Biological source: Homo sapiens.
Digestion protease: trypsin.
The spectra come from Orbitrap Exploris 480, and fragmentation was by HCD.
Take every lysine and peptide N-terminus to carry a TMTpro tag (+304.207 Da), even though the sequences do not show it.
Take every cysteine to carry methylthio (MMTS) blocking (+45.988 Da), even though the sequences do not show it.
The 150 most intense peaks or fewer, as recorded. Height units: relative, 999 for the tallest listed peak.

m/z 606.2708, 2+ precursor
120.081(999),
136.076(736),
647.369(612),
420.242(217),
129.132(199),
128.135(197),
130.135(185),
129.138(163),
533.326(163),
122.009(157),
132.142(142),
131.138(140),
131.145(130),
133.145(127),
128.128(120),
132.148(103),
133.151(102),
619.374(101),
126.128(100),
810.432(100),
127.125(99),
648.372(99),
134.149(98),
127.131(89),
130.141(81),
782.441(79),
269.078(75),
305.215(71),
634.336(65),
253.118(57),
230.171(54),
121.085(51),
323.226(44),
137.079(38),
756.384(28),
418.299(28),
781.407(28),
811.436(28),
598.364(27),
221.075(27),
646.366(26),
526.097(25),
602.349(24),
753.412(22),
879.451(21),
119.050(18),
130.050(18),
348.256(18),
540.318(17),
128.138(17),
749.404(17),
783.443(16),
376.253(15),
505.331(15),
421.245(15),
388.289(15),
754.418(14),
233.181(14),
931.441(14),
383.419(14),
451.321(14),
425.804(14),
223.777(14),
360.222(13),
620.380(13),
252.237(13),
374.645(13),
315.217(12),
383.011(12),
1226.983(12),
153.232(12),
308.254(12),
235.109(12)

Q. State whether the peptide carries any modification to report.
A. Negative.

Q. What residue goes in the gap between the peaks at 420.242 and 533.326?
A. Peak-to-peak difference 113.084; matches leucine or isoleucine (L/I), residue mass 113.084.

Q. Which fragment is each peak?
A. y2 at 253.12 | b1 at 420.24 | b2 at 533.33 | b3 at 647.37 | b4 at 810.43 | y2-H2O at 235.11 | a2 at 505.33 | a3 at 619.37 | a4 at 782.44 | imm(F) at 120.08 | imm(Y) at 136.08 | cleaved tag at 305.22 | tag reporter at 126.13 | tag reporter at 127.13 | tag reporter at 127.13 | tag reporter at 128.13 | tag reporter at 128.14 | tag reporter at 128.14 | tag reporter at 129.13 | tag reporter at 129.14 | tag reporter at 130.14 | tag reporter at 130.14 | tag reporter at 131.14 | tag reporter at 131.15 | tag reporter at 132.14 | tag reporter at 132.15 | tag reporter at 133.15 | tag reporter at 133.15 | tag reporter at 134.15 | imm(F) 13C at 121.09 | imm(Y) 13C at 137.08 | b1 13C at 421.25 | a3 13C at 620.38 | b3 13C at 648.37 | a4 13C at 783.44 | b4 13C at 811.44

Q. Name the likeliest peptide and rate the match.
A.
1. DLNYCFS 90%

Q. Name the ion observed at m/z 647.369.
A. The ion b3 gives the peak at m/z 647.369; it corresponds to the first 3 residues (DLN), charge 1+.